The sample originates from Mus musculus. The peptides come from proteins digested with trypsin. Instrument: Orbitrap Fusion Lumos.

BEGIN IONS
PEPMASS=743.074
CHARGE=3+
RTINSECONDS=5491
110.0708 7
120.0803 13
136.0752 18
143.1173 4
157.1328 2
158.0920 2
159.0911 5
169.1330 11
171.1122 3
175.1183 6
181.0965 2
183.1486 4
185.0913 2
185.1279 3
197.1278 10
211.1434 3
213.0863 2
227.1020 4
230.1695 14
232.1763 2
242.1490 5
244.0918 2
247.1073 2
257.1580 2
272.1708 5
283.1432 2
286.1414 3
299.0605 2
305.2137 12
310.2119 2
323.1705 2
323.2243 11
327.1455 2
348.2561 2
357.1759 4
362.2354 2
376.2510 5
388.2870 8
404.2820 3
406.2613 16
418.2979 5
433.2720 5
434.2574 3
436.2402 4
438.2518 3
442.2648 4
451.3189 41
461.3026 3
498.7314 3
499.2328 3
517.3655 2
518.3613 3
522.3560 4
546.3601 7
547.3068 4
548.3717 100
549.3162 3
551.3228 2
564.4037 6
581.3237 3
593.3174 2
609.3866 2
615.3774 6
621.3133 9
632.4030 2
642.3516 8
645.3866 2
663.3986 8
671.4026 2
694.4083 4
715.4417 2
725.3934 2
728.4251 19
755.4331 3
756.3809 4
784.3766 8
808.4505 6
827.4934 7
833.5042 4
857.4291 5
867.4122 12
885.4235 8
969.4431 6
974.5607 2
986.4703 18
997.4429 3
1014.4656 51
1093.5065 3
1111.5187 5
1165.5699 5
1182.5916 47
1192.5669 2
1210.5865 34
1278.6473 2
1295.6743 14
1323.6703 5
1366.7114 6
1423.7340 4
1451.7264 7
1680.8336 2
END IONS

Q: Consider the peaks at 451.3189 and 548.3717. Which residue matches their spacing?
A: Delta = 97.0528; match: proline (P) (residue mass 97.0528).

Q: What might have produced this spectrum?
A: RFGPYYTEPVIAGLDPK[+304.2071]
Assignment confidence: 99%

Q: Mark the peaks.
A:
120.0803	imm(F)
136.0752	imm(Y)
143.1173	internal GL-CO
157.1328	internal IA-CO
169.1330	internal PV-CO
171.1122	internal GL
185.0913	internal DP-CO
185.1279	internal IA
197.1278	internal PV
213.0863	internal DP
227.1020	internal EP
242.1490	internal IAG
286.1414	internal GLD
305.2137	whole tag
310.2119	internal PVI
357.1759	internal AGLD
451.3189	y1
498.7314	b8-H2O^2
548.3717	y2
593.3174	a5
621.3133	b5
645.3866	y3-H2O
663.3986	y3
756.3809	a6
784.3766	b6
833.5042	y5
857.4291	a7
867.4122	b7-H2O
885.4235	b7
986.4703	a8
997.4429	b8-NH3
1014.4656	b8
1093.5065	b9-H2O
1111.5187	b9
1182.5916	a10
1192.5669	b10-H2O
1210.5865	b10
1295.6743	a11
1323.6703	b11
1423.7340	a13
1451.7264	b13

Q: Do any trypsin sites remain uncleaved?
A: 1: after R1.

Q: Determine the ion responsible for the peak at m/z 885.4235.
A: The peak at m/z 885.4235 comes from b7, that is, the first 7 residues (RFGPYYT), charge 1+.